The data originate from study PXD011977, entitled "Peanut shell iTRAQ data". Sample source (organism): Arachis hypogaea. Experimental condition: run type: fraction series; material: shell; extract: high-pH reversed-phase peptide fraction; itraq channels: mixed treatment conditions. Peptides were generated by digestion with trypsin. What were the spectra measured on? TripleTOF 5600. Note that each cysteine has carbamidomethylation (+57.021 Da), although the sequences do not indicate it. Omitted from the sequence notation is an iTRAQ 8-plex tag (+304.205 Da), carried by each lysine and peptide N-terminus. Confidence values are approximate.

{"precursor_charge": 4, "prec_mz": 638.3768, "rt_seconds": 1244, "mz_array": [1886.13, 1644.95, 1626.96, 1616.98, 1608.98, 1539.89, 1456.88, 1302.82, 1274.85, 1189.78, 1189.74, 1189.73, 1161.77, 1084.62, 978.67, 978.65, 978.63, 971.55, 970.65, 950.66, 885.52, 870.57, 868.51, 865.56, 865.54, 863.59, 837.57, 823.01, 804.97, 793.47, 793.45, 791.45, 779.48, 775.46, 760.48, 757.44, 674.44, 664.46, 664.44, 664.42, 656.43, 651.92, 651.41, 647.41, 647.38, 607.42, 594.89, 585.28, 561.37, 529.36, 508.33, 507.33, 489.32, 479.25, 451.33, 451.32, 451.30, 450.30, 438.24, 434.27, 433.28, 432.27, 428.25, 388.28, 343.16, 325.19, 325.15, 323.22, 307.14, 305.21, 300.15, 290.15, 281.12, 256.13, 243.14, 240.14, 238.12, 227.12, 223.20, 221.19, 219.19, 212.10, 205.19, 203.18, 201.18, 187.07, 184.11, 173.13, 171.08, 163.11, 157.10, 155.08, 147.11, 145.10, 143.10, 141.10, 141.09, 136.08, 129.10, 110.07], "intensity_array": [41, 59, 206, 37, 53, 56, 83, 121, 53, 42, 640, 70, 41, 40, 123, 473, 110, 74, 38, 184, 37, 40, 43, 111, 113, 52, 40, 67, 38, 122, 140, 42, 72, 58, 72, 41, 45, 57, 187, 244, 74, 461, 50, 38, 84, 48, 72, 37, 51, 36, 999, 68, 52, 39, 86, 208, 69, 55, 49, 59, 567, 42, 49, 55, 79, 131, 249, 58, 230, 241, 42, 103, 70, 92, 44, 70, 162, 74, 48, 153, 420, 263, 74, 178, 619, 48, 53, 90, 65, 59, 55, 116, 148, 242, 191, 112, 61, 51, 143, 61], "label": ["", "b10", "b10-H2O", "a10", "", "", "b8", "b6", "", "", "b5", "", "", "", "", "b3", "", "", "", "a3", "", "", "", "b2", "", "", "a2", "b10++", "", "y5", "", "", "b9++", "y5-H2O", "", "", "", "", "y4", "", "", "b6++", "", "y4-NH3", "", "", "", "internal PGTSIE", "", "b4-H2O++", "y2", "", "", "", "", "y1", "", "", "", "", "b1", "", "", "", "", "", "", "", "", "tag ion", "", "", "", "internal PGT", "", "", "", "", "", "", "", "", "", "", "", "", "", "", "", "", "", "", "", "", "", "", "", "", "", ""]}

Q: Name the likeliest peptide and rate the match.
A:
1) QKLPNLPGTSIEGVGK, probability 99%

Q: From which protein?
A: transketolase (Ahy_A02g006335, A0A445EA33), residues 596 to 611 (not unique: other genes encoding it, 1).